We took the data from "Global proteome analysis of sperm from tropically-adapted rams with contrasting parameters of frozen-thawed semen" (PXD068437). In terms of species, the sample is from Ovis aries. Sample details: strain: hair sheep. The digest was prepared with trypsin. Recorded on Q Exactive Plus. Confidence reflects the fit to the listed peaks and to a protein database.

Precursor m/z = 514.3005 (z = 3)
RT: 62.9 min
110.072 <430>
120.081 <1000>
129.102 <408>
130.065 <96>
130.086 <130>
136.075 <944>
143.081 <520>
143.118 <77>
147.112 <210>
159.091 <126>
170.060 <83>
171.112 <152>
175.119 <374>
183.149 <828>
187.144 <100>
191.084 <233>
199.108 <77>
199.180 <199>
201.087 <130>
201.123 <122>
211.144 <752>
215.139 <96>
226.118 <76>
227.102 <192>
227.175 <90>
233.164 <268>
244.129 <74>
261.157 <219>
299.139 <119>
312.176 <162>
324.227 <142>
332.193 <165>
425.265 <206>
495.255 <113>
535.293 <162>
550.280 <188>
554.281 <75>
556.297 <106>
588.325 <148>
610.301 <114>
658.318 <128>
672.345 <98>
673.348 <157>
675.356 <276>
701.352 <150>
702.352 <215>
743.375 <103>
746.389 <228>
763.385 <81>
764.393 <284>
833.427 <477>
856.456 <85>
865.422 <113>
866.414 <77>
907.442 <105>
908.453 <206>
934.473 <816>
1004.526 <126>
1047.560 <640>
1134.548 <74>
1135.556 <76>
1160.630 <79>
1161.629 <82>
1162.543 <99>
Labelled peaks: immonium Y (136.075), y8 (934.473), y9 (1047.560), y7 (833.427), immonium H (110.072), y1 (175.119), y5 (675.356), y6 (746.389), y3 (425.265), y2 (312.176), b2 (171.112), y4 (588.325), internal IPI (324.227), y5-NH3 (658.318), y10 isotope (1161.629), y10 (1160.630), a2 (143.118)
Likeliest peptide: IGIPIITSASYLHR
Estimated probability: 0.99
Not ruled out: none close
PTMs: none; Precursor error: +1.5 ppm; Share of listed intensity explained: 37%; Residues whose order the peaks leave open: I1-G2, I3-P4